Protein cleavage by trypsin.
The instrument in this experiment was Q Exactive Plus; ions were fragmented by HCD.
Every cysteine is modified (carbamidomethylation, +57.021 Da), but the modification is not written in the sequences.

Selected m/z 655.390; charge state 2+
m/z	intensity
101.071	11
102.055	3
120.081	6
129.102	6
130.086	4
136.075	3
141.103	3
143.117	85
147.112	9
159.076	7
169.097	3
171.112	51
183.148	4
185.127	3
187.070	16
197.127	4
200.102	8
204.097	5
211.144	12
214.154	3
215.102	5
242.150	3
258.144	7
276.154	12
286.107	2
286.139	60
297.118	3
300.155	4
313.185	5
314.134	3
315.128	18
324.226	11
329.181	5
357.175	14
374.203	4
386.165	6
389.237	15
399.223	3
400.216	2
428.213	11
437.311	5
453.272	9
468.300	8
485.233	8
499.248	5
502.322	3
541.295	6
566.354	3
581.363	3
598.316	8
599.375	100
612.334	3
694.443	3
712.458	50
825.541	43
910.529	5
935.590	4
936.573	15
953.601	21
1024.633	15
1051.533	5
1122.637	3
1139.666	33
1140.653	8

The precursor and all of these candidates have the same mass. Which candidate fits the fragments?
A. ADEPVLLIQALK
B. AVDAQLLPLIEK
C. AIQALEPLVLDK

Which one? B, AVDAQLLPLIEK. Matched fragment ions of the b and y series: 2 for A, 15 for B and 3 for C.

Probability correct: 0.99
Annotation: imm. Q = 101.071, imm. E = 102.055, y1-H2O = 129.102, y1-NH3 = 130.086, a2 = 143.117, y1 = 147.112, DA-CO internal = 159.076, b2 = 171.112, LP-CO internal = 183.148, DA internal = 187.070, AQ internal = 200.102, LP internal = 211.144, QL-CO internal = 214.154, VD internal = 215.102, QL internal = 242.150, a3 = 258.144, y2 = 276.154, b3 = 286.139, AQL internal = 313.185, DAQ internal = 315.128, LLP internal = 324.226, a4 = 329.181, b4 = 357.175, y3 = 389.237, DAQL internal = 428.213, LLPL internal = 437.311, PLIE internal = 453.272, y8-H2O++ = 468.300, b5 = 485.233, y4 = 502.322, y5-H2O = 581.363, b6 = 598.316, y5 = 599.375, y6-H2O = 694.443, y6 = 712.458, y7 = 825.541, y8-H2O = 935.590, y8-NH3 = 936.573, y8 = 953.601, y9 = 1024.633, y10-NH3 = 1122.637, y10 = 1139.666